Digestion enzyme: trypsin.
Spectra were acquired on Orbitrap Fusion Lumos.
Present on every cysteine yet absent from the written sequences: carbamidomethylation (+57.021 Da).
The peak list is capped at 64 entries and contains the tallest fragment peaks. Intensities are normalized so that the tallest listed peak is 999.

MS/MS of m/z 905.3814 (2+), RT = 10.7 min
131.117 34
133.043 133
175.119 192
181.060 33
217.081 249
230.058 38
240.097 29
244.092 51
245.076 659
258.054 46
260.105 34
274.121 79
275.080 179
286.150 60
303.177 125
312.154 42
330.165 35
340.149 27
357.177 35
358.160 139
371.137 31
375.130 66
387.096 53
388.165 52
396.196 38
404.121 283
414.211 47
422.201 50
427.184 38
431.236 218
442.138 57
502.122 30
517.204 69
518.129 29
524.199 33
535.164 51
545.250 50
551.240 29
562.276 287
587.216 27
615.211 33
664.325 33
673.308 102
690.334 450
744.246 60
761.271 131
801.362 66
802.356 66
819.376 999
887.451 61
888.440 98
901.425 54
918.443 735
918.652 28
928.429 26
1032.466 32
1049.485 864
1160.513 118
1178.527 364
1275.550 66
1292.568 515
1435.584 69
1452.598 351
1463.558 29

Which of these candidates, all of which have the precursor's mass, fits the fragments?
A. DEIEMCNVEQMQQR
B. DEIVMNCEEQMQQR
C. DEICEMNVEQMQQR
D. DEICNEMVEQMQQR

D, DEICNEMVEQMQQR.

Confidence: 0.99
Marked peaks: y6 at 819.376, y8 at 1049.485, y7 at 918.443, b2 at 245.076, y10 at 1292.568, y5 at 690.334, y9 at 1178.527, y11 at 1452.598, y4 at 562.276, internal CNE at 404.121, a2 at 217.081, y3 at 431.236, y1 at 175.119, internal CN at 275.080, b3 at 358.160, immonium C(cam) at 133.043, b6 at 761.271, y2 at 303.177, y9-H2O at 1160.513, y5-NH3 at 673.308, internal IC at 274.121, y11-NH3 at 1435.584, internal EICN at 517.204, y6-NH3 at 802.356, y6-H2O at 801.362, y10-NH3 at 1275.550, internal NEM at 375.130, y2-NH3 at 286.150, b6-NH3 at 744.246, y7-NH3 at 901.425, internal ICN at 388.165, internal NE at 244.092, internal CNEM at 535.164, y4-NH3 at 545.250, y3-NH3 at 414.211, internal VEQ at 357.177, a3 at 330.165, internal QM at 260.105, b5-NH3 at 615.211, y8-NH3 at 1032.466, b3-H2O at 340.149